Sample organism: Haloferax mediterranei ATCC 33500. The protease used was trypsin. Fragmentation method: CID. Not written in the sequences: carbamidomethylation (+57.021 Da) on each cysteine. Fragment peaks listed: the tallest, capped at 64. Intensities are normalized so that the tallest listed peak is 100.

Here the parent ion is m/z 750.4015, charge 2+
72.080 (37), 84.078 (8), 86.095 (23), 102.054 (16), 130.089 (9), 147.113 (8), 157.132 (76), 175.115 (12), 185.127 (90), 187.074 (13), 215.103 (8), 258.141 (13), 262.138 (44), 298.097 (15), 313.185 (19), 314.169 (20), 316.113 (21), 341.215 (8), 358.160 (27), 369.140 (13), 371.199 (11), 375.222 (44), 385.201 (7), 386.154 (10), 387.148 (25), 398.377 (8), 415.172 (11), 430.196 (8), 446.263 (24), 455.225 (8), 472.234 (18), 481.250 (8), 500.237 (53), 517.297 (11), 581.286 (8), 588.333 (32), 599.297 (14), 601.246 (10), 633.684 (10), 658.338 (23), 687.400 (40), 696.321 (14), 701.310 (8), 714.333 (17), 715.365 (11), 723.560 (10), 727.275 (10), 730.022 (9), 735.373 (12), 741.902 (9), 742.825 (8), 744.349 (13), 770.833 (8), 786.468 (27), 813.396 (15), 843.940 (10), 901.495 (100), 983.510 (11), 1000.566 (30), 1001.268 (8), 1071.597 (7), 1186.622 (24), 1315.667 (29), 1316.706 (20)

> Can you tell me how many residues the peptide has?
Peptide length = 15 residues.

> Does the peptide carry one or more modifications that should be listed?
No reportable modification.

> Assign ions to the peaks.
147.113: y1, 262.138: y2, 375.222: y3, 446.263: y4, 517.297: y5, 588.333: y6, 687.400: y7, 786.468: y8, 901.495: y9, 1000.566: y10, 1071.597: y11, 1186.622: y12, 1315.667: y13, 658.338: y13++, 185.127: b2, 314.169: b3, 500.237: b5, 599.297: b6, 714.333: b7, 813.396: b8, 983.510: b10, 130.089: y1-NH3, 581.286: b6-H2O, 696.321: b7-H2O, 157.132: a2, 215.103: VD internal, 313.185: VAAA internal, 316.113: EDA internal, 341.215: VVAA internal, 358.160: IED internal, 72.080: Imm-V, 86.095: Imm-L/I, 102.054: Imm-E

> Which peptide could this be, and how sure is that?
AIEDAVDVVAAAIDK (confident)

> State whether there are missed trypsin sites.
No site was missed.

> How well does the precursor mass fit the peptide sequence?
m/z (calc) = 750.4012; error = +0.4 ppm.

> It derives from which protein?
Thermosome subunit (E6P09_06720, A0A4P8P7U9), residues 384 to 398; it is shared, with other genes numbering 1.

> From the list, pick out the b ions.
b2, b3, b5, b6, b7, b8 and b10.